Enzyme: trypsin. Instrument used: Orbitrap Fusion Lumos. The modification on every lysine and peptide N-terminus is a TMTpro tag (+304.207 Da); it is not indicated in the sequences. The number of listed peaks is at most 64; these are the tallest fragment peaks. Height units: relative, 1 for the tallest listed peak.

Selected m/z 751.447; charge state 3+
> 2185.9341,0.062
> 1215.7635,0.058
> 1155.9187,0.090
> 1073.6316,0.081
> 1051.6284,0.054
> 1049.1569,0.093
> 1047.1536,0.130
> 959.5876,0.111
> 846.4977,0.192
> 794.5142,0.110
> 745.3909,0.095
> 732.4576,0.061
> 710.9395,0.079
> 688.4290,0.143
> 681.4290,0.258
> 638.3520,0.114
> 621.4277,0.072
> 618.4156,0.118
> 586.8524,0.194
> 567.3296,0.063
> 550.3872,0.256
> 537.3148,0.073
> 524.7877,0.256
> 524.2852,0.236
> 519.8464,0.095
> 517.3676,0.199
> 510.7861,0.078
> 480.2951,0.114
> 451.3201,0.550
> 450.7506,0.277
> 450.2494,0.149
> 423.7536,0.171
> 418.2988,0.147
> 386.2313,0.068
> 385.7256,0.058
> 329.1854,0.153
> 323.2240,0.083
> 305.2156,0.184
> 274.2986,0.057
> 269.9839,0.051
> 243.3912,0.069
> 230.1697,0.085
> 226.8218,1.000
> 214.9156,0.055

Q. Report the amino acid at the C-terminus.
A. The residue is lysine (K).

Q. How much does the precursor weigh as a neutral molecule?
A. 2251.319 Da, where the mass equals 3 times (m/z − 1.00728).

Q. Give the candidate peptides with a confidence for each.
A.
#1 IVTNNLNVANTLMVK, probability 99%

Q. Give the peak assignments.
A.
305.2156	cleaved tag
418.2988	b1
451.3201	y1
517.3676	b2
550.3872	y2
618.4156	b3
681.4290	y3
732.4576	b4
794.5142	y4
846.4977	b5
959.5876	b6
1073.6316	b7

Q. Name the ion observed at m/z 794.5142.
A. The peak at m/z 794.5142 is assigned to y4, which represents the last 4 residues (LMVK), charge 1+.

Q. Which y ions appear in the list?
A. y1, y2, y3 and y4.

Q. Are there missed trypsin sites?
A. No, none.

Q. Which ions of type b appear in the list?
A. b1, b2, b3, b4, b5, b6 and b7.